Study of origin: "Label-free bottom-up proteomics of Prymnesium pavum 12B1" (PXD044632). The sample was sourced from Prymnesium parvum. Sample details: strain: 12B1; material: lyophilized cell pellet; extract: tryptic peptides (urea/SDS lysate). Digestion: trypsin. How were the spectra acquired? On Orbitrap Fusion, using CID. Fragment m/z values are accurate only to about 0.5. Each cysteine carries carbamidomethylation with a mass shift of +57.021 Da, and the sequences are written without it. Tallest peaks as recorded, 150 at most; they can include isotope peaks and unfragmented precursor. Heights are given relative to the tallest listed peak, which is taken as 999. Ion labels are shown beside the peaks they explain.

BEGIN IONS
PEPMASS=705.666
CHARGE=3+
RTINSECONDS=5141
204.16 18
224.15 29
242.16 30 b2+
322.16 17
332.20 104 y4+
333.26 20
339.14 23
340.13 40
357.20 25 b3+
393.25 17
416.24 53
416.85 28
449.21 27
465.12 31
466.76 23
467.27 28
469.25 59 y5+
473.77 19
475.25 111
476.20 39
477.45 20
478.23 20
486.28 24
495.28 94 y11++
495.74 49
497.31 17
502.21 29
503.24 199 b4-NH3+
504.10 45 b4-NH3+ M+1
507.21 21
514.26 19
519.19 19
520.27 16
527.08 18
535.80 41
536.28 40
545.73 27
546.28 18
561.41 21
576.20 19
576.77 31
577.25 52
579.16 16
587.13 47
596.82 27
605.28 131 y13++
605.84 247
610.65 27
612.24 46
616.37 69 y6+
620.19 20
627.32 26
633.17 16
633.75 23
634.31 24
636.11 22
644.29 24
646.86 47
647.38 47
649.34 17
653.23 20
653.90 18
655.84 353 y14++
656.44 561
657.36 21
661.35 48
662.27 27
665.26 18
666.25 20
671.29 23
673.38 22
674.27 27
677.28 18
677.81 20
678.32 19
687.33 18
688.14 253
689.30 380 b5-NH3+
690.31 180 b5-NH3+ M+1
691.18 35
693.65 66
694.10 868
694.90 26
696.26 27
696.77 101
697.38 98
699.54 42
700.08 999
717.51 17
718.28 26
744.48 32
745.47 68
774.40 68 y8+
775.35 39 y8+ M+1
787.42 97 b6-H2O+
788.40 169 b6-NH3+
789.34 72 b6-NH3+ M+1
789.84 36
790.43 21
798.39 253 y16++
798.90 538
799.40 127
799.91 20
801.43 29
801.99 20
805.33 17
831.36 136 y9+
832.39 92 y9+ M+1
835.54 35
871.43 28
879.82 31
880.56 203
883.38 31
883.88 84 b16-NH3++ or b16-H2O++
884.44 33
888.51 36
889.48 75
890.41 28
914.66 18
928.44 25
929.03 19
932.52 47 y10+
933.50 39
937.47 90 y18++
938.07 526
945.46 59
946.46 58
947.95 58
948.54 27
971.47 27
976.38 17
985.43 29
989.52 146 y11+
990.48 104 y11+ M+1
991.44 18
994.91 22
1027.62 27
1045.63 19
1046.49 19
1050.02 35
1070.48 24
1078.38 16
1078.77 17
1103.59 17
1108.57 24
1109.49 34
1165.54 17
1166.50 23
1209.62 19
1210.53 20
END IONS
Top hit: QLDYWVTGYGTGGTFHGAGK - 99%
Molecular formula: C97H135N25O29
Calculated monoisotopic mass: 2113.9858 Da
Backbone bonds with an ion: 12 of 19
Taxon: Prymnesium parvum
Measured neutral mass: 2113.976 Da
Order not shown by the fragments: Q1-L2, W5-V6, G8-Y9, G13-T14, G17-K20